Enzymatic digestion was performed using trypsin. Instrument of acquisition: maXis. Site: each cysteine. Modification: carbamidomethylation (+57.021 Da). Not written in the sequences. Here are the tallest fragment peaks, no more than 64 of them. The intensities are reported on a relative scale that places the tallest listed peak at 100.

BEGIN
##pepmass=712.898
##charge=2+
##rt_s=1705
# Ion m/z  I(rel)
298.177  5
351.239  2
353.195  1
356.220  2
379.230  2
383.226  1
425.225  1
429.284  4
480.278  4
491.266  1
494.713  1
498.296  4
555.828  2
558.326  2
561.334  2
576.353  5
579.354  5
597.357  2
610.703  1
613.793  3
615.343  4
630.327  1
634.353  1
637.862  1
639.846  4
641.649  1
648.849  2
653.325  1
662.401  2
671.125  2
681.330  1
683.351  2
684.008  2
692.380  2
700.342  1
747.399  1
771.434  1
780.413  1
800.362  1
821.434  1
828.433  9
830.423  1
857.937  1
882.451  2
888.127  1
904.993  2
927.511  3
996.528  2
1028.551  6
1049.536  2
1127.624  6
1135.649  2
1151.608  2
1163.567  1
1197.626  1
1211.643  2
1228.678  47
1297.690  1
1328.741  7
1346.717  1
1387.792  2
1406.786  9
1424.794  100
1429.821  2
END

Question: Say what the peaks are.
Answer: 429.284: y4 | 576.353: y5 | 828.433: y7 | 927.511: y8 | 1028.551: y9 | 1127.624: y10 | 1228.678: y11 | 298.177: b3 | 498.296: b5 | 597.357: b6 | 425.225: b8(2+) | 996.528: b9 | 639.846: b12(2+) | 1211.643: y11-NH3 | 379.230: b4-H2O | 480.278: b5-H2O | 579.354: b6-H2O | 1424.794: p

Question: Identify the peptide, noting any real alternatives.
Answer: PVTVTVHDFPGKK
Chance of being right: 0.99

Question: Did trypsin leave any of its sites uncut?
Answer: Cleavage was missed after K12, for a total of 1.